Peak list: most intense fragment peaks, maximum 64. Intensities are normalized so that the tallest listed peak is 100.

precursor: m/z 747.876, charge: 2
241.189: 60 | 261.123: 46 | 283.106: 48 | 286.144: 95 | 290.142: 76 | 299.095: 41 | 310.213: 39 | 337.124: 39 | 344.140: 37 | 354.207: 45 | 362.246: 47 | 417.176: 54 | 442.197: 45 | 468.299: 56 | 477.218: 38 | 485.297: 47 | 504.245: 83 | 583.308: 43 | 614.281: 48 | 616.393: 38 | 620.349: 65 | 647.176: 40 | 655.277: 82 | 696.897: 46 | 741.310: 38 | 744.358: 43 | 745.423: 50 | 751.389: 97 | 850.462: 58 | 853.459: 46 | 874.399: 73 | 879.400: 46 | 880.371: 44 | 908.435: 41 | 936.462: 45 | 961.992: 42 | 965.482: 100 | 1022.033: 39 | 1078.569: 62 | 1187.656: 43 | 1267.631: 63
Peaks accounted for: y5 (620.349) | y6 +M (751.389) | y7 +V (850.462) | y8 +D (965.482) | y9 +L (1078.569) | b3 +DLG (286.144) | b4 +M (417.176) | b7 +LDV (744.358)
Putative peptide: DLGMLDVMQIFGR [very high]
PTMs: none | Molecular formula: C65H107N17O19S2 | Calculated monoisotopic mass: 1493.7371 Da | Intensity explained: 26% | Cleavages seen: 6 of 12 | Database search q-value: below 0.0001 | Measured neutral mass: 1493.737 Da

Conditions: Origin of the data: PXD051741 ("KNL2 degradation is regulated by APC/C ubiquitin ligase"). The material is from Arabidopsis thaliana. Sample details: extract: IgG bead affinity purification, in-gel tryptic digest. Proteins were cut into peptides with trypsin. MS instrument: maXis.